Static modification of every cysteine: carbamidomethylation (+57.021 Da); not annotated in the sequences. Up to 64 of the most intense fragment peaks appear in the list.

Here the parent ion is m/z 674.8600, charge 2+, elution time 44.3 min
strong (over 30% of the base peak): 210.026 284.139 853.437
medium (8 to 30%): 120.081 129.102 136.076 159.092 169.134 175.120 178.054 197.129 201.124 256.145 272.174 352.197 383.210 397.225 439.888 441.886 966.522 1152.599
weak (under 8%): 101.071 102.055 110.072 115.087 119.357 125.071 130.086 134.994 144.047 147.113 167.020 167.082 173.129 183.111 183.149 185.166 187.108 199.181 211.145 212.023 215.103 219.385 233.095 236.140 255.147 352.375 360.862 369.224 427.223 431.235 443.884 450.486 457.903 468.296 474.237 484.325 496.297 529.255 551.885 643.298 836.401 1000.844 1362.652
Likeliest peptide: VPWLPLNCPPR (strong, 90%)
Matched intensity: 62%; Precursor neutral mass: 1347.705 Da; Residues whose order the peaks leave open: V1-P2, P5-L6
Interpreted peaks: 853.437 y_7, 284.139 PW internal, 197.129 b_2, 966.522 y_8, 383.210 b_3, 256.145 PW-CO internal, 159.092 imm. W, 175.120 y_1, 397.225 PWL internal, 169.134 a_2, 1152.599 y_9, 352.197 y_3-NH3, 272.174 y_2, 369.224 y_3, 643.298 y_5, 183.149 LP-CO internal, 427.223 y_7^2, 211.145 LP internal, 255.147 y_2-NH3, 468.296 a_4, 529.255 y_4, 496.297 b_4, 836.401 y_7-NH3

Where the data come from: The origin of the sample is Homo sapiens. Enzymatic digestion was performed using trypsin. Ion dissociation was performed by HCD.